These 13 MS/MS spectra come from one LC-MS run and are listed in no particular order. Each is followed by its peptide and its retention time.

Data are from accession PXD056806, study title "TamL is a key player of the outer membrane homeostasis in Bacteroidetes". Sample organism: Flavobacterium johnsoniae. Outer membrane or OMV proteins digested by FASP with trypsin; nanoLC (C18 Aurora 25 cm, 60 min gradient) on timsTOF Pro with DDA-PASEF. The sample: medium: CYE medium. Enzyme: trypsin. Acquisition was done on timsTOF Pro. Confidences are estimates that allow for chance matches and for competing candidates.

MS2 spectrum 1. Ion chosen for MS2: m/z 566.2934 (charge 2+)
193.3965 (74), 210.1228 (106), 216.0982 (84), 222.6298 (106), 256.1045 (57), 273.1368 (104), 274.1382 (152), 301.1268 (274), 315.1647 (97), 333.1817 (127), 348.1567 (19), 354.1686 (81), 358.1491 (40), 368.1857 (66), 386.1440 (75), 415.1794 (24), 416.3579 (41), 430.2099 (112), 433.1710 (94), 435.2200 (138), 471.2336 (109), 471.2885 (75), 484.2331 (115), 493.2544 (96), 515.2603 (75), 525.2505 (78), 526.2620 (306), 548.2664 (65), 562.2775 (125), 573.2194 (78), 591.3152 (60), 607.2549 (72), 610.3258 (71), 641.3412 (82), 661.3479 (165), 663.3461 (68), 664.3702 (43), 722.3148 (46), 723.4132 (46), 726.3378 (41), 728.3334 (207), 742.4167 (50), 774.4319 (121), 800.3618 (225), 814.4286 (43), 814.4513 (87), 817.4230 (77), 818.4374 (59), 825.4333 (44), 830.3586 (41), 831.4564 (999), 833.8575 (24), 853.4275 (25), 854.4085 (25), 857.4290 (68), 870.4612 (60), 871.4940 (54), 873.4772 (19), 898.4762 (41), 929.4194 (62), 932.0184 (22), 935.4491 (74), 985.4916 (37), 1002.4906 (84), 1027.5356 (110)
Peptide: NWGIINTEGK
Probability: 0.99
Peak identities: a2 = 273.1368, b2 = 301.1268, y3-H2O = 315.1647, y3 = 333.1817, b3 = 358.1491, b4 = 471.2336, y5 = 548.2664, y6 = 661.3479, y7 = 774.4319, y8-NH3 = 814.4286, y8 = 831.4564
Eluted at 51.2 min

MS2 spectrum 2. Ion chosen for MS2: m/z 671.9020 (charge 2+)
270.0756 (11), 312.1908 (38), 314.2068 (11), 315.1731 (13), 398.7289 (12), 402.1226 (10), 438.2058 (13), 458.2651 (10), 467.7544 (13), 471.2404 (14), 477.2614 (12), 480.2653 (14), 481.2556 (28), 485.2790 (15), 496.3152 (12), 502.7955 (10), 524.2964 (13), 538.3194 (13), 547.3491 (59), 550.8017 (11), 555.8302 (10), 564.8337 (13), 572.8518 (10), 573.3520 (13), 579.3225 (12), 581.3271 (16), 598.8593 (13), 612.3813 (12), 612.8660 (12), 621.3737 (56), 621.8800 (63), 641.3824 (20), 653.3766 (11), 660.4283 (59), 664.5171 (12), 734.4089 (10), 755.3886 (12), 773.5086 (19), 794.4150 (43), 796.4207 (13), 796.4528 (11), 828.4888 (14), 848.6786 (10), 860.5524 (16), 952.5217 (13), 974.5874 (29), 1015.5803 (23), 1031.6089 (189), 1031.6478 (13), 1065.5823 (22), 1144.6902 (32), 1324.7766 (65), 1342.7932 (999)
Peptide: TPIGNSIISSILK
Probability: 0.99
Peak identities: b3 = 312.1908, int. SII = 314.2068, y5 = 547.3491, y11 2+ = 572.8518, y11 2+ isotope = 573.3520, y12-H2O 2+ = 612.3813, y12-NH3 2+ = 612.8660, y12 2+ = 621.3737, y12 2+ isotope = 621.8800, y6 = 660.4283, y7 = 773.5086, b8 = 796.4528, y8 = 860.5524, b10-H2O = 952.5217, y9 = 974.5874, y10 = 1031.6089, b11-H2O = 1065.5823, y11 = 1144.6902, p = 1342.7932
Eluted at 77.1 min

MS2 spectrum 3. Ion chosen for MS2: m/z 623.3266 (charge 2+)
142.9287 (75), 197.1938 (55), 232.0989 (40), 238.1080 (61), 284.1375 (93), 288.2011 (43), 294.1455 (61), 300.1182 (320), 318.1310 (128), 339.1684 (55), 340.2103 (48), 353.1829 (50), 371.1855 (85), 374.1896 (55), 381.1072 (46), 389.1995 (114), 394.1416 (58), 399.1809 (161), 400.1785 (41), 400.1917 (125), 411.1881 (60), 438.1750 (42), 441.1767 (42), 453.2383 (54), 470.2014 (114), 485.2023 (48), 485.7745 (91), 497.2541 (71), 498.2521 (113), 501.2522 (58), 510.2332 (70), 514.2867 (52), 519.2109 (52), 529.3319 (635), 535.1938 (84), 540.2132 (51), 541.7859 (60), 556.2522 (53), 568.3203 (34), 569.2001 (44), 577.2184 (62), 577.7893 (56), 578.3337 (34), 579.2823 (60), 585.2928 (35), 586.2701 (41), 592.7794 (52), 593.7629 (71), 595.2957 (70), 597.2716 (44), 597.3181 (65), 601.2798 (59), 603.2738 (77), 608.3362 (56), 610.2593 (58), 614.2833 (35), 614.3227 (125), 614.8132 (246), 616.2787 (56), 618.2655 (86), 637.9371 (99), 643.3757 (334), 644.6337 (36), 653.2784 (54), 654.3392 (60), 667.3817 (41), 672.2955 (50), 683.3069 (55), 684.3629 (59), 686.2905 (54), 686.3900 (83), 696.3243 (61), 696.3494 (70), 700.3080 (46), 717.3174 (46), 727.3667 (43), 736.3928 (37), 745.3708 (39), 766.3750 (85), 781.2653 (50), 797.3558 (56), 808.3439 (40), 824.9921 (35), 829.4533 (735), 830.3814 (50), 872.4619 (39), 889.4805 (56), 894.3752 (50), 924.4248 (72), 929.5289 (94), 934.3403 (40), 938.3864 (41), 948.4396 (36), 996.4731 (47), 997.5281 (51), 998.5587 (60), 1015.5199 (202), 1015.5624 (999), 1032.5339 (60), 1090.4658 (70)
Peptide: TESVWNPVVSK
Probability: 0.99
Peak identities: b3-H2O = 300.1182, b3 = 318.1310, y5 = 529.3319, b5 = 603.2738, p-H2O 2+ = 614.3227, p-NH3 2+ = 614.8132, y6 = 643.3757, b6 = 717.3174, y7 = 829.4533, y9 = 1015.5624
Eluted at 50.5 min

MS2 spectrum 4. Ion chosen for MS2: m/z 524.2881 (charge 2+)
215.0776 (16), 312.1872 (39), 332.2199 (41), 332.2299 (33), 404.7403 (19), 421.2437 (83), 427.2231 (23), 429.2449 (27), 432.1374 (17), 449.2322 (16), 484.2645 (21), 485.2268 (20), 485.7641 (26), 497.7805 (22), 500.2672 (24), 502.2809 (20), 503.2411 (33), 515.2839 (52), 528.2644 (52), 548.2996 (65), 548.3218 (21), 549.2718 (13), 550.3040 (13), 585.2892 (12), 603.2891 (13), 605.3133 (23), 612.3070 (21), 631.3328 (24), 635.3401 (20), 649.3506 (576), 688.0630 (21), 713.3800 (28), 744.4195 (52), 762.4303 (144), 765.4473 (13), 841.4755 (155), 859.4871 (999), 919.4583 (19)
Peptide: STPITTDGKK
Probability: 0.99
Peak identities: y3 = 332.2299, y8-H2O 2+ = 421.2437, y4-H2O = 429.2449, b5 = 500.2672, p-H2O 2+ = 515.2839, int. PITTD = 528.2644, y5 = 548.2996, int. PITTDG = 585.2892, y6-H2O = 631.3328, y6 = 649.3506, y7-H2O = 744.4195, y7 = 762.4303, y8-H2O = 841.4755, y8 = 859.4871
Eluted at 4.8 min

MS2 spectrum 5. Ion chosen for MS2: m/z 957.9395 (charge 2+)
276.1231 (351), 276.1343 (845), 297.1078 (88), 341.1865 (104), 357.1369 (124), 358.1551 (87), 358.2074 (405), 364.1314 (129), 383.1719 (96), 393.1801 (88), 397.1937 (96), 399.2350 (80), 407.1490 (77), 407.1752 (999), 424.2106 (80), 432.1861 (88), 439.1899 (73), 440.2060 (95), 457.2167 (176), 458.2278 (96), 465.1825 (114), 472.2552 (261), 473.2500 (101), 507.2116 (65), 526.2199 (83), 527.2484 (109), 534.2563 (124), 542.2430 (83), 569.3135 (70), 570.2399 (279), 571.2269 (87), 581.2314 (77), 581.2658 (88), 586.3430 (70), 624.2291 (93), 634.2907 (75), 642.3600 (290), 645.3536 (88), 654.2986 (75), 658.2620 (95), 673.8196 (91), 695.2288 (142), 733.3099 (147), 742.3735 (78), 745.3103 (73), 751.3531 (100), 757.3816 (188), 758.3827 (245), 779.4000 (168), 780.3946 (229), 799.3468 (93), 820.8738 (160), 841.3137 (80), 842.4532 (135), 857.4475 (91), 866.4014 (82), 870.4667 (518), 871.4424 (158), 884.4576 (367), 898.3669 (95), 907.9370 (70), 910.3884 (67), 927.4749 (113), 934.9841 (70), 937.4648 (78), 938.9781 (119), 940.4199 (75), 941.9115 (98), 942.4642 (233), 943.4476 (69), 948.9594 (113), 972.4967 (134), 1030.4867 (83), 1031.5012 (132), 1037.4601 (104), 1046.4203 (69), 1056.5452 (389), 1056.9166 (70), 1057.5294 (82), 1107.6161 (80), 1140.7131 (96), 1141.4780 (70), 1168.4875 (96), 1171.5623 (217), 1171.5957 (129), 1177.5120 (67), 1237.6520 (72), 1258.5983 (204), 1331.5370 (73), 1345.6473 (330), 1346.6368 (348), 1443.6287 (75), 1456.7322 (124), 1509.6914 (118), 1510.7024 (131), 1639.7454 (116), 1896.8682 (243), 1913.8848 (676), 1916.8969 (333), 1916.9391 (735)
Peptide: FQMYSSDWIDGLNPNK
Probability: 0.99
Peak identities: b2 = 276.1343, y3-NH3 = 341.1865, y3 = 358.2074, b3 = 407.1752, y4 = 472.2552, a4 = 542.2430, b4 = 570.2399, y6 = 642.3600, y7 = 757.3816, b7-H2O = 841.3137, y8 = 870.4667, y9 = 1056.5452, b9-NH3 = 1141.4780, y10 = 1171.5623, y11 = 1258.5983, y12 = 1345.6473, b12 = 1443.6287, y14 = 1639.7454
Eluted at 75.0 min

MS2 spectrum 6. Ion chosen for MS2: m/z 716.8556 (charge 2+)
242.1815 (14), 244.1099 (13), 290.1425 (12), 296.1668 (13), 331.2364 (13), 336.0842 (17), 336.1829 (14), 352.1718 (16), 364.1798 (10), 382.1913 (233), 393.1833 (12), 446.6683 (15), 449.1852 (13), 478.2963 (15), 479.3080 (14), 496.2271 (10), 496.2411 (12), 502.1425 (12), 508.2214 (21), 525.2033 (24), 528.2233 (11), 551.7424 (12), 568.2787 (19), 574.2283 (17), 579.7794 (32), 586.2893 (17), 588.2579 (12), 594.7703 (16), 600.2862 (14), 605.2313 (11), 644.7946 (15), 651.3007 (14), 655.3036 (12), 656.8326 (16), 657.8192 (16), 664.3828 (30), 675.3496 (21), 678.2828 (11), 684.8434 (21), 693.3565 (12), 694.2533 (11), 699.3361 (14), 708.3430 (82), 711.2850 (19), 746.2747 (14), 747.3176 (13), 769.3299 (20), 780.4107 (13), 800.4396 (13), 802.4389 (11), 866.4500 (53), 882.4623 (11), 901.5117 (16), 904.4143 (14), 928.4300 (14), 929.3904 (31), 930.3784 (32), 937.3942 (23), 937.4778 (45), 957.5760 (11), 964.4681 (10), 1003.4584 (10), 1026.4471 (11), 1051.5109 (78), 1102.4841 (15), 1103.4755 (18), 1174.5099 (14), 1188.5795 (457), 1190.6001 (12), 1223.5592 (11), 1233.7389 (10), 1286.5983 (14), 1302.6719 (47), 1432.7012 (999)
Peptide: MLHNASDWFAIK
Probability: 0.99
Peak identities: y3 = 331.2364, b3-H2O = 364.1798, b3 = 382.1913, int. DWF = 449.1852, b9 2+ = 551.7424, y5 = 664.3828, p-NH3 2+ = 708.3430, b7 = 769.3299, y7 = 866.4500, b8-H2O = 937.3942, y8 = 937.4778, y9 = 1051.5109, b9 = 1102.4841, y10 = 1188.5795, b11 = 1286.5983, p = 1432.7012
Eluted at 63.0 min

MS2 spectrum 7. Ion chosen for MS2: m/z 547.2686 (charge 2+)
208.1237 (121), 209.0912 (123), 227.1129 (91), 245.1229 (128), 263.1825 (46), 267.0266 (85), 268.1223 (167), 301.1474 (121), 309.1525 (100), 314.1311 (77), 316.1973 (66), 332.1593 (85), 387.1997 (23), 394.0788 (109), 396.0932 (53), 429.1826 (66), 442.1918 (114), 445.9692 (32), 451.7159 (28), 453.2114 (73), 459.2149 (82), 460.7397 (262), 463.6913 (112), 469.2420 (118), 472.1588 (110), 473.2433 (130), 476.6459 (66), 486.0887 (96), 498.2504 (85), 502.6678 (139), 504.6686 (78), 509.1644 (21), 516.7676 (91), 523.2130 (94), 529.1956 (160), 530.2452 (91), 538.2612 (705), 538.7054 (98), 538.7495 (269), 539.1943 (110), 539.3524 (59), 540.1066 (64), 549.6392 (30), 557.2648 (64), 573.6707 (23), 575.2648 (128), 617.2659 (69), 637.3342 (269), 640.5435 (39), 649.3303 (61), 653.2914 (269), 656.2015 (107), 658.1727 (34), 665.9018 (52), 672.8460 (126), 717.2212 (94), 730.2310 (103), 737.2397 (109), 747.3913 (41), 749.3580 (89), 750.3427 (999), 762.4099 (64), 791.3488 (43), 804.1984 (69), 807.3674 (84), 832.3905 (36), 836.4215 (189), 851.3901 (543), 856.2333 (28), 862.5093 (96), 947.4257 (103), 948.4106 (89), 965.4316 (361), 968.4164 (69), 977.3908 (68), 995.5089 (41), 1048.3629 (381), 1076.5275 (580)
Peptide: KNTPDFESR
Probability: 0.99
Peak identities: y2-NH3 = 245.1229, a3 = 316.1973, y4 = 538.2612, p-NH3 2+ = 538.7495, y5 = 653.2914, y6 = 750.3427, b7 = 832.3905, y7 = 851.3901, y8-H2O = 947.4257, y8-NH3 = 948.4106, y8 = 965.4316
Eluted at 11.2 min

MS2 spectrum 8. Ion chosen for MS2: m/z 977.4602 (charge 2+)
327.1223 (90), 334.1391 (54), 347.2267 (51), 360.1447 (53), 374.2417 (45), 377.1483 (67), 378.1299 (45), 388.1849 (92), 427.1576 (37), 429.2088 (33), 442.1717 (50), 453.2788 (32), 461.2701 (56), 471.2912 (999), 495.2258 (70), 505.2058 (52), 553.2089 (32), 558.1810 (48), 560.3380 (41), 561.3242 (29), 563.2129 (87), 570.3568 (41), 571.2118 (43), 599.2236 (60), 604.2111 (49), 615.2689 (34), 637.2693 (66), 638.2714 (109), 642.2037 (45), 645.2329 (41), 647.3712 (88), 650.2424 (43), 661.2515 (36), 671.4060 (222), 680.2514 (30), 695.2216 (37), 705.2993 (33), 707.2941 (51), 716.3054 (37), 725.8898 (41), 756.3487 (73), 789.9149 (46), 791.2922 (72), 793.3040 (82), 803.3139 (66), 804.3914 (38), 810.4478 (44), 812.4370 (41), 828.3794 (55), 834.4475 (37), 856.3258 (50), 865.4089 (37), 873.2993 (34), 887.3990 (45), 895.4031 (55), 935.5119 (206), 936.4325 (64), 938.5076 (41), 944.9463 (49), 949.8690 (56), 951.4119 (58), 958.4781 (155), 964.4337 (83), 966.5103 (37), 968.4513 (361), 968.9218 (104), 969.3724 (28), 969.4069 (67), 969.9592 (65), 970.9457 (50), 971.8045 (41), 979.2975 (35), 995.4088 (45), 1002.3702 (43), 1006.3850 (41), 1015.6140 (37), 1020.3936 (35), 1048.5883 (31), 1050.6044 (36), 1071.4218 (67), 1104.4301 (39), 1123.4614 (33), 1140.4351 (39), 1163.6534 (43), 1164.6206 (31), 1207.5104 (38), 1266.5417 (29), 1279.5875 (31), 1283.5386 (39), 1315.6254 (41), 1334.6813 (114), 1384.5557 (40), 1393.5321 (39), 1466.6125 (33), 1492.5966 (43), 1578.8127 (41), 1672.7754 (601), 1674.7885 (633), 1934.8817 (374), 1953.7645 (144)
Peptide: FDDGANGNDITYTVPNIK
Probability: 0.99
Peak identities: y3 = 374.2417, b3 = 378.1299, y4-H2O = 453.2788, y4 = 471.2912, y5 = 570.3568, y6 = 671.4060, b8 = 791.2922, y17-NH3 2+ = 895.4031, y8 = 935.5119, p-H2O 2+ = 968.4513, b10-NH3 = 1002.3702, y9 = 1048.5883, y10 = 1163.6534, b12 = 1283.5386, y12 = 1334.6813, b13 = 1384.5557, b14-NH3 = 1466.6125, y16-NH3 = 1674.7885
Eluted at 61.2 min

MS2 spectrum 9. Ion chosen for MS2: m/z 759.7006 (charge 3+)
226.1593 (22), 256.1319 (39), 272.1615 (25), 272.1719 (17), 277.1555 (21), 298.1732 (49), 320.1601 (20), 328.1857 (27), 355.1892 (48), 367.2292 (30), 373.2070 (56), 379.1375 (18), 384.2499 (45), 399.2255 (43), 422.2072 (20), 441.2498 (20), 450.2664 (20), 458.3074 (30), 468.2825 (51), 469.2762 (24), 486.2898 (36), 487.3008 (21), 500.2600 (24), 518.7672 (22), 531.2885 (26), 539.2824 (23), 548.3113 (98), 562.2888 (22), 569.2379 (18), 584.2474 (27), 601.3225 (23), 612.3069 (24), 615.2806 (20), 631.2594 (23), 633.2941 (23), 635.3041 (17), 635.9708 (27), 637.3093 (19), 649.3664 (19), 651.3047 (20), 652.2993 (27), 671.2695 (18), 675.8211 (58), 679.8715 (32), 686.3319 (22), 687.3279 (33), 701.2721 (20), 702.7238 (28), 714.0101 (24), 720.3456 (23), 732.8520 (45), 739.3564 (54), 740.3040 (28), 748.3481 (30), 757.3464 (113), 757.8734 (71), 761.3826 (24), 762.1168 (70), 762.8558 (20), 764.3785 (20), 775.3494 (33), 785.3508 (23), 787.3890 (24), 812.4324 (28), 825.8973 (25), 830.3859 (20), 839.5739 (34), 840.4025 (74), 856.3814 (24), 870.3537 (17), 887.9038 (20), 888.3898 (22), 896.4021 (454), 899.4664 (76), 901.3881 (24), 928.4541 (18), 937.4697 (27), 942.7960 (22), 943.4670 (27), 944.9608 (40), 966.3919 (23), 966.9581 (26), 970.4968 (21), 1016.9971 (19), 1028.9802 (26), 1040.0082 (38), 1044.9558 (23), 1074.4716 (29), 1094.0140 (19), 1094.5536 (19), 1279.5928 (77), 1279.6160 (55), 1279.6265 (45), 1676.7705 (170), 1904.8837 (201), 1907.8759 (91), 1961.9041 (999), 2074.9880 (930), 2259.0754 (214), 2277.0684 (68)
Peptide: TTLGLDYYAGEGHSYTPIYR
Probability: 0.99
Peak identities: int. TLG = 272.1615, int. IY = 277.1555, b3-H2O = 298.1732, b4 = 373.2070, int. LGLD = 399.2255, b5-H2O = 468.2825, b5 = 486.2898, y8 2+ = 518.7672, y4-NH3 = 531.2885, y4 = 548.3113, b6 = 601.3225, y5 = 649.3664, y12 2+ = 675.8211, y13-H2O 2+ = 748.3481, y13 2+ = 757.3464, b7 = 764.3785, y6 = 812.4324, y14-NH3 2+ = 830.3859, b16-H2O 2+ = 856.3814, y15-NH3 2+ = 887.9038, y15 2+ = 896.4021, y7 = 899.4664, y18-H2O 2+ = 1028.9802, y11 = 1279.6160, y14 = 1676.7705, y16 = 1904.8837, y17 = 1961.9041, y18 = 2074.9880, p = 2277.0684
Eluted at 64.1 min

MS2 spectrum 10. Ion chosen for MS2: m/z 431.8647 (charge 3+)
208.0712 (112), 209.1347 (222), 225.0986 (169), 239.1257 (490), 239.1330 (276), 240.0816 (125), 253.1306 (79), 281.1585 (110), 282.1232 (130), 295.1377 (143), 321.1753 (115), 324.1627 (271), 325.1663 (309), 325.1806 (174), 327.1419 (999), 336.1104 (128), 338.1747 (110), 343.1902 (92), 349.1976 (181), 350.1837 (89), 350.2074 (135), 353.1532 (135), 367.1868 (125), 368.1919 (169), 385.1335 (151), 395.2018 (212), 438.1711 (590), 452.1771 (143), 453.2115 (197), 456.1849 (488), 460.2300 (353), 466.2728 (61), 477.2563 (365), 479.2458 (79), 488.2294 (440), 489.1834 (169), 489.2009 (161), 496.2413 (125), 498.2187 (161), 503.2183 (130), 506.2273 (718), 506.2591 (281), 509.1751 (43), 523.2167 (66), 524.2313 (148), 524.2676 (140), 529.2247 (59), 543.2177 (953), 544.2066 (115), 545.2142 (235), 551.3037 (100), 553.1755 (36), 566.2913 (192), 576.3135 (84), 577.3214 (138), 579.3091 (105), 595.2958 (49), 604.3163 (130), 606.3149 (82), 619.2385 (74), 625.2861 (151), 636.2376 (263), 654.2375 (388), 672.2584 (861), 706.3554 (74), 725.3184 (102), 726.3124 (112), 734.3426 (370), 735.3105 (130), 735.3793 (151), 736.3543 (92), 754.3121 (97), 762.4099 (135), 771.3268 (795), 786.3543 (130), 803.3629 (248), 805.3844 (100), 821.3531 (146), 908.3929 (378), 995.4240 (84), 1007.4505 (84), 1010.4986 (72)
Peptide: QGISHVESEGGGH
Probability: 0.99
Peak identities: int. SH = 225.0986, b5-H2O 2+ = 253.1306, b3-H2O = 281.1585, y4 = 327.1419, b7-H2O 2+ = 367.1868, b4-H2O = 368.1919, int. GISH = 395.2018, y5-H2O = 438.1711, int. SHVE = 453.2115, y5 = 456.1849, y10-H2O 2+ = 489.2009, y10 2+ = 498.2187, b5-NH3 = 506.2273, y6 = 543.2177, b6-H2O = 604.3163, y7-H2O = 654.2375, y7 = 672.2584, b7-NH3 = 734.3426, y8 = 771.3268, y9 = 908.3929, y10 = 995.4240, b10-NH3 = 1007.4505
Eluted at 9.1 min

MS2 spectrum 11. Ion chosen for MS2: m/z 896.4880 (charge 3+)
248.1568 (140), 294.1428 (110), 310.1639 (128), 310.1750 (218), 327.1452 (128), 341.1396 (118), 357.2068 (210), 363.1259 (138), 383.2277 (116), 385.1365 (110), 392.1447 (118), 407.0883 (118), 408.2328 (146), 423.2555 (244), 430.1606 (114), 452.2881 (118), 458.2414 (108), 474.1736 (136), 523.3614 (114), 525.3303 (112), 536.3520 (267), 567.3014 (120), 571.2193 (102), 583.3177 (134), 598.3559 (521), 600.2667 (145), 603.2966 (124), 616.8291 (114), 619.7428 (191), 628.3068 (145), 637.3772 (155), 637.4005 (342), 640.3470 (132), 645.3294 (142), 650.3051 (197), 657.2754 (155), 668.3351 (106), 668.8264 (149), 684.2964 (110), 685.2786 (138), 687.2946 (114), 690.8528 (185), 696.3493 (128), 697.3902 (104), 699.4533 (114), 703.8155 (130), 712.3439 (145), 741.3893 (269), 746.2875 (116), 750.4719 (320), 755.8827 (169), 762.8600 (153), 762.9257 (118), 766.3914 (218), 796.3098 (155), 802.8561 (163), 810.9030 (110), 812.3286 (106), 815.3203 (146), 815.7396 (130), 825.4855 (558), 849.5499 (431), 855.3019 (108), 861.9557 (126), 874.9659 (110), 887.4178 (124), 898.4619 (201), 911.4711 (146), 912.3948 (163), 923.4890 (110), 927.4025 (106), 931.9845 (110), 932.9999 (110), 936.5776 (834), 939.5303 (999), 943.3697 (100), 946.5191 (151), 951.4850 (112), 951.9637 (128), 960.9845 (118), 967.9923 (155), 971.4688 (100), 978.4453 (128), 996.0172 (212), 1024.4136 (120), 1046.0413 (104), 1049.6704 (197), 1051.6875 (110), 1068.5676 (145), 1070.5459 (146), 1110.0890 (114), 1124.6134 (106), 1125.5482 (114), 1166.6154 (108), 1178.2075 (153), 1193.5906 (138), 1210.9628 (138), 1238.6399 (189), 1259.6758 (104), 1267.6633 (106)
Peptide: VLGSIQVQNPETGGEEISVLTLIYK
Probability: 0.99
Peak identities: y2 = 310.1750, b4 = 357.2068, y3 = 423.2555, b5-H2O = 452.2881, y9 2+ = 525.3303, y4 = 536.3520, b6 = 598.3559, y5 = 637.4005, y6 = 750.4719, b8 = 825.4855, y7 = 849.5499, y16 2+ = 874.9659, y17-NH3 2+ = 923.4890, y17 2+ = 931.9845, y8 = 936.5776, b9 = 939.5303, y18 2+ = 996.0172, y9 = 1049.6704
Eluted at 81.0 min

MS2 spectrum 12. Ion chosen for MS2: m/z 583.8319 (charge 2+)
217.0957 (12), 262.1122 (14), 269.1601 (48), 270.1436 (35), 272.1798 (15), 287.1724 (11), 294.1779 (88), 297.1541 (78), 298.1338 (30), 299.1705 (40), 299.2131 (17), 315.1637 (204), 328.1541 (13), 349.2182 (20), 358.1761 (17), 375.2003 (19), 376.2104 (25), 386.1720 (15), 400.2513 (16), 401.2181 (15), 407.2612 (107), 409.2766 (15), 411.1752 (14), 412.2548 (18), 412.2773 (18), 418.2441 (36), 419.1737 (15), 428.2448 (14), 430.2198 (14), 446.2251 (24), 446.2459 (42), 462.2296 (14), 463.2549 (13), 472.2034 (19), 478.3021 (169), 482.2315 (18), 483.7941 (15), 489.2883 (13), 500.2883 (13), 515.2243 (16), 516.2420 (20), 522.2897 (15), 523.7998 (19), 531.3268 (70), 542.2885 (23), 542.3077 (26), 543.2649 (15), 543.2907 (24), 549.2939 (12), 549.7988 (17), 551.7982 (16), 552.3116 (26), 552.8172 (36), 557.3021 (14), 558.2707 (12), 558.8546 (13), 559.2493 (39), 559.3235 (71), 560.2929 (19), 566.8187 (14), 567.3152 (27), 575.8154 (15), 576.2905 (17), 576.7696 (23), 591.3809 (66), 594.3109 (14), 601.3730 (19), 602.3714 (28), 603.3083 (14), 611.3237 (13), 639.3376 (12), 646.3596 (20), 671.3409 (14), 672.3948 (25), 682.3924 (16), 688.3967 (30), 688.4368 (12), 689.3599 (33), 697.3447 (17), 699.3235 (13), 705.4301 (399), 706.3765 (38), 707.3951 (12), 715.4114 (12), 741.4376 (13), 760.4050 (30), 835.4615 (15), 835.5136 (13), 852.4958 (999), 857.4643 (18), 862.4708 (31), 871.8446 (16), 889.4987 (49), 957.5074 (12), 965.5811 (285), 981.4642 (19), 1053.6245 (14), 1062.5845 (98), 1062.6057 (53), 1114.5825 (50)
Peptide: NSIFNIALFK
Probability: 0.99
Peak identities: a3 = 287.1724, y2 = 294.1779, b3-H2O = 297.1541, b3-NH3 = 298.1338, int. NIA = 299.1705, b3 = 315.1637, int. IFN = 375.2003, y3 = 407.2612, int. NIAL = 412.2548, y7-NH3 2+ = 418.2441, b4 = 462.2296, y4 = 478.3021, b5-H2O = 558.2707, b5-NH3 = 559.2493, y5 = 591.3809, b6-H2O = 671.3409, y6-NH3 = 688.3967, b6 = 689.3599, y6 = 705.4301, b7 = 760.4050, y7-NH3 = 835.4615, y7 = 852.4958, y8 = 965.5811
Eluted at 78.2 min

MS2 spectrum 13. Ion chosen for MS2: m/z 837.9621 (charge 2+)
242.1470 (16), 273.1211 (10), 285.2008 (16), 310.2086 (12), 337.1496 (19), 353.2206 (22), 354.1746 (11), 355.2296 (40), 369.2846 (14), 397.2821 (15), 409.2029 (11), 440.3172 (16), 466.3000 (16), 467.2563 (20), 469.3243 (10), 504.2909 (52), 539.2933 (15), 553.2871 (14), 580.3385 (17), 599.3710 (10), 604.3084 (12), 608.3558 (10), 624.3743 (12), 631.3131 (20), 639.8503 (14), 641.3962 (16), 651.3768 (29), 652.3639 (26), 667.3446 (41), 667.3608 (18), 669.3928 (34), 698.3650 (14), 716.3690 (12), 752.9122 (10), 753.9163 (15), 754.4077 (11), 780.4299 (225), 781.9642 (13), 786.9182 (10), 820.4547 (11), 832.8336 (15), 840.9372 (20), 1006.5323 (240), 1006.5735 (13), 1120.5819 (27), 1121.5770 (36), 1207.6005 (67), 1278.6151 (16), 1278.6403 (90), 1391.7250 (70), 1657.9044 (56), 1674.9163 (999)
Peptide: IGLLASNPELYSNKR
Probability: 0.99
Peak identities: int. ASN = 273.1211, y2-H2O = 285.2008, a4 = 369.2846, b4 = 397.2821, y4 = 504.2909, y10 2+ = 604.3084, y11-NH3 2+ = 631.3131, a7 = 641.3962, b7-H2O = 651.3768, b7-NH3 = 652.3639, y5 = 667.3446, b7 = 669.3928, y13 2+ = 752.9122, y6 = 780.4299, y8 = 1006.5323, y9 = 1120.5819, y9 isotope = 1121.5770, y10 = 1207.6005, y11 = 1278.6403, y12 = 1391.7250, p = 1674.9163
Eluted at 54.7 min